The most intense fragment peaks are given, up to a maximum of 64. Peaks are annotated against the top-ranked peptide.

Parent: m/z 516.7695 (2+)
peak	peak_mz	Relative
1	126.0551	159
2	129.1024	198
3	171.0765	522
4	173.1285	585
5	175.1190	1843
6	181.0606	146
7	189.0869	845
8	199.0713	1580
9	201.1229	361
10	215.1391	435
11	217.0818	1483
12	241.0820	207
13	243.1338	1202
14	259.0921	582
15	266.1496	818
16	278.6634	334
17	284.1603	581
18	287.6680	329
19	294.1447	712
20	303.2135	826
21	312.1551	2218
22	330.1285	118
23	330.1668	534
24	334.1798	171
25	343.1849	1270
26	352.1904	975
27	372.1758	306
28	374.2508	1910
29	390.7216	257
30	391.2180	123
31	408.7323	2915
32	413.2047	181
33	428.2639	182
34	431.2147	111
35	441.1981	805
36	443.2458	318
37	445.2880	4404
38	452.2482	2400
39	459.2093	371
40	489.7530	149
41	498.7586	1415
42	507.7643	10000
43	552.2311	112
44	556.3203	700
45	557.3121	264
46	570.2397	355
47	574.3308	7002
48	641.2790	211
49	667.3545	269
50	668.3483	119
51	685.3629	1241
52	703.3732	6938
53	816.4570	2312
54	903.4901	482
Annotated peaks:
- y1+ +R, 175.12
- y2+ +K, 303.21
- y3+ +A, 374.25
- y4+ +A, 445.29
- y5+ +E, 574.33
- y5++, 287.67
- y6+ +E, 703.37
- y6++, 352.19
- y7+ +L, 816.46
- y7++, 408.73
- y8+ +S, 903.49
- y8++, 452.25
- b2+ +ES, 217.08
- b3+ +L, 330.17
- b4+ +E, 459.21
- y4-NH3+, 428.26
- y5-H2O+, 556.32
- y5-H2O++, 278.66
- y6-H2O+, 685.36
- y6-H2O++, 343.18
- y8-H2O++, 443.25
- b2-H2O+, 199.07
- b3-H2O+, 312.16
- b4-H2O+, 441.20
- b5-H2O+, 570.24
- b6-H2O+, 641.28
- a2+, 189.09
- a4+, 431.21
- parent-H2O++, 507.76
- internal-SL-CO, 173.13
- internal-SL, 201.12
- internal-LE-CO, 215.14
- internal-EE-H2O, 241.08
- internal-LE, 243.13
- internal-EE, 259.09
- internal-EEA, 330.13
- internal-LEE, 372.18
Putative IDs:
1. ESLEEAAKR, probability 99%
Monoisotopic mass: 1031.5247 Da | Precursor error: -0.3 ppm | Bonds covered: 8 of 8 | Measured neutral mass: 1031.524 Da

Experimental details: The sample: run type: standard. Tandem mass spectra were obtained by HCD. Origin: chemical peptide synthesis.